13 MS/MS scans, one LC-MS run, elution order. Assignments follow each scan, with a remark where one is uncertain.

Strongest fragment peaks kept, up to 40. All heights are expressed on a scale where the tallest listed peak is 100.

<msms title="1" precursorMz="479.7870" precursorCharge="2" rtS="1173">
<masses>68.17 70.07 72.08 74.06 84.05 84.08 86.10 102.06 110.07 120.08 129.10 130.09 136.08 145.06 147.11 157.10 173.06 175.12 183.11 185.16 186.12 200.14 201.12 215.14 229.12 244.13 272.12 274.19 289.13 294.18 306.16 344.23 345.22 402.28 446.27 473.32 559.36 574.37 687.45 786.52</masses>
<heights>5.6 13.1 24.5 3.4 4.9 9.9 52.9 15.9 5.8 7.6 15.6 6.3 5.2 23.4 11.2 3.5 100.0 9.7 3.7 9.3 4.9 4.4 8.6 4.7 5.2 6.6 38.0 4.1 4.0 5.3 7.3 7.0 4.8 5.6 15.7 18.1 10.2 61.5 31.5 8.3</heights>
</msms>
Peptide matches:
#1 [Carbamyl]-EVITAVRK [0.99]
Annotation: 147.11 = y1, 402.28 = y3, 473.32 = y4, 574.37 = y5, 687.45 = y6, 344.23 = y6²⁺, 786.52 = y7, 173.06 = b1, 272.12 = b2, 129.10 = y1-H2O, 130.09 = y1-NH3, 145.06 = a1, 244.13 = a2, 215.14 = int IT, 72.08 = imm(V), 74.06 = imm(T), 84.05 = imm(E-H2O), 84.08 = imm(K-NH3), 86.10 = imm(L/I), 102.06 = imm(E)

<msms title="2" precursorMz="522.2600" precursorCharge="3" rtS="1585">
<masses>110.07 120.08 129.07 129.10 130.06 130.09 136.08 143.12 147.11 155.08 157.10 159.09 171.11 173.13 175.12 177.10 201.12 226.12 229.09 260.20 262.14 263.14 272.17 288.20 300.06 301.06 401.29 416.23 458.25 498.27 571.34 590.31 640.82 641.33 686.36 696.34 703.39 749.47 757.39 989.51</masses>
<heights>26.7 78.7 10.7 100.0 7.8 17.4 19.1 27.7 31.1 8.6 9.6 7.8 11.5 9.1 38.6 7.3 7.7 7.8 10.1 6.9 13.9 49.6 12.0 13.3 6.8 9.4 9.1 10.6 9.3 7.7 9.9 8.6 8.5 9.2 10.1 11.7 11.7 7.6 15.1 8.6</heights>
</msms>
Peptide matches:
#1 [Carbamyl]-IQSGFSFKEHVDK [0.90]
Annotation: 147.11 = y1, 262.14 = y2, 498.27 = y4, 989.51 = y8, 640.82 = y11²⁺, 157.10 = b1, 130.09 = y1-NH3, 696.34 = y12-NH3²⁺, 129.10 = a1, 110.07 = imm(H), 120.08 = imm(F)

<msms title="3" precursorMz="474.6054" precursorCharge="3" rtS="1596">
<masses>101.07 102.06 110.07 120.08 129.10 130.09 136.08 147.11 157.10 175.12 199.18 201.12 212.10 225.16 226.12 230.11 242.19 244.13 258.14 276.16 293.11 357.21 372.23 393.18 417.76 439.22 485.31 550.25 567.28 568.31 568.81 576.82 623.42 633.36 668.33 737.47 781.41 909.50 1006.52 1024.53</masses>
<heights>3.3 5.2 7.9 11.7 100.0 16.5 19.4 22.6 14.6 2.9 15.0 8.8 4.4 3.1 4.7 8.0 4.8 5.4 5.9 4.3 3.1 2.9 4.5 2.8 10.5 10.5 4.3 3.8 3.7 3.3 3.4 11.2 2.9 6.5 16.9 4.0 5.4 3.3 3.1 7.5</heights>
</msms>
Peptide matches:
#1 [Carbamyl]-LLKDKITQYEK [0.99]
Annotation: 147.11 = y1, 276.16 = y2, 439.22 = y3, 567.28 = y4, 668.33 = y5, 781.41 = y6, 909.50 = y7, 1024.53 = y8, 576.82 = y9²⁺, 633.36 = y10²⁺, 157.10 = b1, 130.09 = y1-NH3, 258.14 = y2-H2O, 550.25 = y4-NH3, 1006.52 = y8-H2O, 568.31 = y9-NH3²⁺, 129.10 = a1, 242.19 = a2, 212.10 = int TQ-H2O, 230.11 = int TQ, 244.13 = int KD, 293.11 = int YE, 357.21 = int LKD, 372.23 = int KDK, 393.18 = int TQY, 485.31 = int LKDK, 101.07 = imm(Q), 102.06 = imm(E), 136.08 = imm(Y), 568.81 = y9-NH3²⁺ isotope

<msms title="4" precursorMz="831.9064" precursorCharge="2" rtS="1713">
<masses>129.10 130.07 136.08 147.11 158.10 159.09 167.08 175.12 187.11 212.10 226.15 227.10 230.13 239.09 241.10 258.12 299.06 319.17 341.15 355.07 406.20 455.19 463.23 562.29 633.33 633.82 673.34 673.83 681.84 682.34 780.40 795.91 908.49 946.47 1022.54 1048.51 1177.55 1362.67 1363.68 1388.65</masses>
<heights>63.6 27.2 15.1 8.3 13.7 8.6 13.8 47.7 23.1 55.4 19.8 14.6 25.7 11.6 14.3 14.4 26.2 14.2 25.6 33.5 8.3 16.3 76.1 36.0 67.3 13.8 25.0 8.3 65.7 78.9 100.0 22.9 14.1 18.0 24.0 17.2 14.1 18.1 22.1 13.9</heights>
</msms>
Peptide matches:
#1 [Carbamyl]-WAPNENKFAVGSGSR [0.99]
Annotation: 175.12 = y1, 319.17 = y3, 406.20 = y4, 463.23 = y5, 562.29 = y6, 633.33 = y7, 780.40 = y8, 908.49 = y9, 1022.54 = y10, 1362.67 = y13, 681.84 = y13²⁺, 212.10 = int PN, 341.15 = int PNE, 455.19 = int PNEN, 159.09 = imm(W), 682.34 = y13²⁺ isotope, 1363.68 = y13 isotope

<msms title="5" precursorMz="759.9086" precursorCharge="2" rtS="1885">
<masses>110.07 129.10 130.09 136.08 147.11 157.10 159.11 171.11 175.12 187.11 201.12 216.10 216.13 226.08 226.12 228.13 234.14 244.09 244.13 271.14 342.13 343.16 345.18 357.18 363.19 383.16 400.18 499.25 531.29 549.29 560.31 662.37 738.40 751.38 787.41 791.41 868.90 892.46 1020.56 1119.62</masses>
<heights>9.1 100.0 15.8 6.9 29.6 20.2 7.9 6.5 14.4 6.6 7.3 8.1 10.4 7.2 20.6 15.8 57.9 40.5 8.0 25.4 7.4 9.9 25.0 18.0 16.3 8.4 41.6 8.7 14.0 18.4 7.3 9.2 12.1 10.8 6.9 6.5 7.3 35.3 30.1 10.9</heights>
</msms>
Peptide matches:
#1 [Carbamyl]-INEVKTEISVESK [0.90]
Annotation: 147.11 = y1, 234.14 = y2, 363.19 = y3, 549.29 = y5, 662.37 = y6, 791.41 = y7, 892.46 = y8, 1020.56 = y9, 1119.62 = y10, 560.31 = y10²⁺, 157.10 = b1, 271.14 = b2, 400.18 = b3, 499.25 = b4, 130.09 = y1-NH3, 216.13 = y2-H2O, 345.18 = y3-H2O, 383.16 = b3-NH3, 129.10 = a1, 159.11 = int SV-CO, 187.11 = int SV, 201.12 = int IS, 216.10 = int NE-CO, 226.08 = int NE-H2O, 244.09 = int NE, 343.16 = int NEV

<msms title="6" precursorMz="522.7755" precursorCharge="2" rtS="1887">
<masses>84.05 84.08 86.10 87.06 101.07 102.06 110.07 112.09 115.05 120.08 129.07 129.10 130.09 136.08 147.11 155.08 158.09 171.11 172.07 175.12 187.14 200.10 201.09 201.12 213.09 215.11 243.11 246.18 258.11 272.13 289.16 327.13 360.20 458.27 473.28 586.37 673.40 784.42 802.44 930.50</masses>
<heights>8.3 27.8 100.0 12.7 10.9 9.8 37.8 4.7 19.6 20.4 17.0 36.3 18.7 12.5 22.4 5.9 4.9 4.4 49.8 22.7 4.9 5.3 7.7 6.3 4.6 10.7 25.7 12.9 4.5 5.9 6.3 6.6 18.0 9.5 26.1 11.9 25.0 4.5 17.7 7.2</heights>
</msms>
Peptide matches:
#1 [Carbamyl]-AGAESILANR [0.99]
Annotation: 175.12 = y1, 289.16 = y2, 360.20 = y3, 473.28 = y4, 586.37 = y5, 673.40 = y6, 802.44 = y7, 930.50 = y9, 115.05 = b1, 172.07 = b2, 243.11 = b3, 158.09 = y1-NH3, 784.42 = y7-H2O, 87.06 = a1, 215.11 = a3, 101.07 = int GA-CO, 129.07 = int GA, 201.09 = int AE, 201.12 = int SI, 258.11 = int GAE, 84.05 = imm(E-H2O), 86.10 = imm(L/I), 102.06 = imm(E), 112.09 = imm(R-NH3)

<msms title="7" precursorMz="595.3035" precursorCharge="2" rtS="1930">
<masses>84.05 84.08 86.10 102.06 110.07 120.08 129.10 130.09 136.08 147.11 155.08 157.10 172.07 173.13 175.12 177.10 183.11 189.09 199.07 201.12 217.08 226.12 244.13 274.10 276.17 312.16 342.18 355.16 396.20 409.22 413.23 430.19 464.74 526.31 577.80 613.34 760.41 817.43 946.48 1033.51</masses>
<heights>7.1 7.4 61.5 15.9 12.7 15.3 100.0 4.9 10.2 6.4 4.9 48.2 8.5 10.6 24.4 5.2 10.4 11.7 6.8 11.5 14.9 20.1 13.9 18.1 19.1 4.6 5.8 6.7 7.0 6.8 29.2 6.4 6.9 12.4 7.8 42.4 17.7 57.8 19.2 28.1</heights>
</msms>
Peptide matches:
#1 [Carbamyl]-LSEGFSIHTR [0.99]
Annotation: 175.12 = y1, 276.17 = y2, 413.23 = y3, 526.31 = y4, 613.34 = y5, 760.41 = y6, 817.43 = y7, 409.22 = y7²⁺, 946.48 = y8, 1033.51 = y9, 157.10 = b1, 244.13 = b2, 430.19 = b4, 396.20 = y3-NH3, 464.74 = y8-H2O²⁺, 226.12 = b2-H2O, 355.16 = b3-H2O, 129.10 = a1, 173.13 = int SI-CO, 183.11 = int SI-H2O, 189.09 = int SE-CO, 199.07 = int SE-H2O, 201.12 = int SI, 217.08 = int SE, 274.10 = int SEG, 84.05 = imm(E-H2O), 86.10 = imm(L/I), 102.06 = imm(E), 110.07 = imm(H), 120.08 = imm(F)

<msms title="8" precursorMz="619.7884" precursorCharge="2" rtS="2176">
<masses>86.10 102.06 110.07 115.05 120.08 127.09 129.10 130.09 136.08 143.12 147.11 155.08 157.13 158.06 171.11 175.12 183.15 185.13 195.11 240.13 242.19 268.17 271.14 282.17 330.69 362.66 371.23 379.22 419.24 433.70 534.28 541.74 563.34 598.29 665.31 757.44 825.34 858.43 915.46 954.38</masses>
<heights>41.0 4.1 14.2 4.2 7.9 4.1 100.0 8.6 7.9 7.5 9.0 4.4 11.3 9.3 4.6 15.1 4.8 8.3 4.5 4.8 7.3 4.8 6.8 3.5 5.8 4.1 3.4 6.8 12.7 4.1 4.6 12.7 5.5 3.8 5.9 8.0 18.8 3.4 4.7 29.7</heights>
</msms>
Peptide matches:
#1 [Carbamyl]-LKEC[Carbamidomethyl]MDMLR [0.99]
Annotation: 175.12 = y1, 419.24 = y3, 534.28 = y4, 665.31 = y5, 825.34 = y6, 954.38 = y7, 541.74 = y8²⁺, 268.17 = b2-NH3, 129.10 = a1, 86.10 = imm(L/I), 102.06 = imm(E)

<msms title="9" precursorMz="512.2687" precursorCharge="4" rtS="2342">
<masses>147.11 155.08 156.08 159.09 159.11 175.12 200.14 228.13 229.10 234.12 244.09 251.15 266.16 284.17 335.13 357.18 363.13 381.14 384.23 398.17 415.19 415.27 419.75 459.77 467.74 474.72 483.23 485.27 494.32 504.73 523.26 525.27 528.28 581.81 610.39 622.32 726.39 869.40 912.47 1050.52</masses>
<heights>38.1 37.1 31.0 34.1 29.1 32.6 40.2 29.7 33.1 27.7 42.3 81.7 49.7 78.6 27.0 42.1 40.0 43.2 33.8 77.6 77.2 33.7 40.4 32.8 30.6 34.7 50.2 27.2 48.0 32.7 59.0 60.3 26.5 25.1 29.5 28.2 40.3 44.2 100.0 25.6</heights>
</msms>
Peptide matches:
#1 [Carbamyl]-KQDIENILHWNVTQHK [0.99]
Annotation: 147.11 = y1, 284.17 = y2, 726.39 = y6, 912.47 = y7, 525.27 = y8²⁺, 581.81 = y9²⁺, 415.19 = b3, 528.28 = b4, 266.16 = y2-H2O, 398.17 = b3-NH3, 357.18 = int QDI, 159.09 = imm(W)

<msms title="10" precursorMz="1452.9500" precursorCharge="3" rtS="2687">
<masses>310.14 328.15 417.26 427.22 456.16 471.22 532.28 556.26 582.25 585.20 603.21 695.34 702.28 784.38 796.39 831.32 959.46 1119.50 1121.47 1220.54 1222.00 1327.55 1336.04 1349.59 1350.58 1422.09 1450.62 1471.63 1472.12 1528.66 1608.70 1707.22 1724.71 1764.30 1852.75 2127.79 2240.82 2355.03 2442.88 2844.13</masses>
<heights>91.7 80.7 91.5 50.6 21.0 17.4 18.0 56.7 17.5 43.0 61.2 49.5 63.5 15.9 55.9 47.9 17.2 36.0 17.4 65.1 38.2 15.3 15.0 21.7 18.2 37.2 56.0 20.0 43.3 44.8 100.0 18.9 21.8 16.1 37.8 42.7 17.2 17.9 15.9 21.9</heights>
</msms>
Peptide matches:
#1 C[Carbamidomethyl]DPTEVELDN[Deamidated]QIVTATQSNIC[Carbamidomethyl]DEDSATETC[Carbamidomethyl]YTYDRNK [0.55]
#2 C[Carbamidomethyl]DPTEVELDNQ[Deamidated]IVTATQSNIC[Carbamidomethyl]DEDSATETC[Carbamidomethyl]YTYDRNK [0.35]
Annotation under the best match: 417.26 = y3, 532.28 = y4, 695.34 = y5, 796.39 = y6, 959.46 = y7, 1119.50 = y8, 1220.54 = y9, 1349.59 = y10, 1450.62 = y11, 1608.70 = y13, 1852.75 = y15, 2127.79 = y17, 1336.04 = y22²⁺, 1422.09 = y24²⁺, 1471.63 = y25²⁺, 1707.22 = y29²⁺, 603.21 = b5, 702.28 = b6, 831.32 = b7, 471.22 = y7-H2O²⁺, 1327.55 = y22-NH3²⁺, 456.16 = b4-H2O, 585.20 = b5-H2O, 310.14 = int PTE-H2O, 328.15 = int PTE, 427.22 = int PTEV, 556.26 = int PTEVE, 1472.12 = y25²⁺ isotope

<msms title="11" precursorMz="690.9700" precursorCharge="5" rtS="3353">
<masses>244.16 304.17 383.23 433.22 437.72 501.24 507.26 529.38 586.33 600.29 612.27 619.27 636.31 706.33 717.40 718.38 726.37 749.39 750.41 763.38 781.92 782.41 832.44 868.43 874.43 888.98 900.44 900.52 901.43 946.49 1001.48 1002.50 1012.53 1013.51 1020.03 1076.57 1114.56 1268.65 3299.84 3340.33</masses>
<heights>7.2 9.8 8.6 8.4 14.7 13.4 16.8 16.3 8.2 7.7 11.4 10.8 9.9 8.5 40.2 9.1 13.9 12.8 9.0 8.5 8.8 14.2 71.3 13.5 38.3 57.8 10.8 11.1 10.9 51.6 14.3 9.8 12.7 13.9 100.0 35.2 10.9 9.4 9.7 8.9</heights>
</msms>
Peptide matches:
#1 AITPPHPASQANIIFDITEGNLRDSFDIIKR at M+1 [0.90]
Annotation: 529.38 = y4, 717.40 = y12²⁺, 781.92 = y13²⁺, 832.44 = y14²⁺, 888.98 = y15²⁺, 946.49 = y16²⁺, 1020.03 = y17²⁺, 1076.57 = y18²⁺, 383.23 = b4, 433.22 = int TPPH

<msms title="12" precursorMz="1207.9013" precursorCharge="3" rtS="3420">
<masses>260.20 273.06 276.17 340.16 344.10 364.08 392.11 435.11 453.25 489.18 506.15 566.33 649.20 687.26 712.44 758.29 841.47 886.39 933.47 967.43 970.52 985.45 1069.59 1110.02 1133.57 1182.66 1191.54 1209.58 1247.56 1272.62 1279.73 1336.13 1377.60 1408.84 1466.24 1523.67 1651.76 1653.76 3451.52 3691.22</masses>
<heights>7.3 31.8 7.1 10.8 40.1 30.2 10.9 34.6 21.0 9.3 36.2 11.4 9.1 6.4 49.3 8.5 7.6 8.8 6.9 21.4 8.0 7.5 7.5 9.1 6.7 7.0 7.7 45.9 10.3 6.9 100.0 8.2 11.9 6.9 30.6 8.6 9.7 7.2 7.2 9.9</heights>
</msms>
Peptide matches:
#1 [Carbamyl]-C[Carbamidomethyl]C[Carbamidomethyl]AAADPHEC[Carbamidomethyl]YAKVFDEFKPLVEEPQNLIK [0.90]
Annotation: 260.20 = y2, 712.44 = y6, 841.47 = y7, 970.52 = y8, 1069.59 = y9, 1279.73 = y11, 364.08 = b2, 435.11 = b3, 506.15 = b4, 276.17 = int FK, 340.16 = int PQN, 453.25 = int PQNL, 566.33 = int PQNLI, 687.26 = int PHEC[Carbamidomethyl]Y, 758.29 = int PHEC[Carbamidomethyl]YA

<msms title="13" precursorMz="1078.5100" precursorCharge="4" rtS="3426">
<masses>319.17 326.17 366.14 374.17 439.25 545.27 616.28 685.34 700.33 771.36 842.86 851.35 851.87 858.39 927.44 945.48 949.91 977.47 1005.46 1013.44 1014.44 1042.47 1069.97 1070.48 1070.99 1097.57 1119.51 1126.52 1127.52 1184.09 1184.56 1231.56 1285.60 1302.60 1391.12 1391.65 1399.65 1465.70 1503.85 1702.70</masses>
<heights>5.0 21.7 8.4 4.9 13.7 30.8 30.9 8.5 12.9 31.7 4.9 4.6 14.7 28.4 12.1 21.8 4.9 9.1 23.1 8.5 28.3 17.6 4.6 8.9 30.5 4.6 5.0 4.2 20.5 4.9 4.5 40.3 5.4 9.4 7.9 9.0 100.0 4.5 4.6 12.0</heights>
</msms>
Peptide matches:
#1 YRLHDNQN[Deamidated]GWSGDSAPVELILSDETLPAPEFSPEPESGR [0.85]
Annotation: 319.17 = y3, 545.27 = y5, 771.36 = y7, 858.39 = y8, 1005.46 = y9, 1231.56 = y11, 616.28 = y11²⁺, 1302.60 = y12, 1399.65 = y13, 700.33 = y13²⁺, 685.34 = b5, 927.44 = b7, 1042.47 = b8, 1702.70 = b15, 851.87 = b15²⁺, 949.91 = b17²⁺, 1014.44 = b18²⁺, 1070.99 = b19²⁺, 1127.52 = b20²⁺, 1184.09 = b21²⁺, 842.86 = b15-H2O²⁺, 1391.12 = b25-H2O²⁺, 1391.65 = b25-NH3²⁺, 326.17 = int PVE, 374.17 = int PEF, 439.25 = int PVEL

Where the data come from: This sample is of Homo sapiens origin. Recorded for this sample: material: lung tissue; clinical group: lung squamous cell carcinoma tumor; method: label-free LC-MS/MS, Q Exactive, basic reversed-phase fractionation; fraction: bRPLC fraction 06. Proteolytic enzyme: trypsin. Spectra were acquired by HCD fragmentation.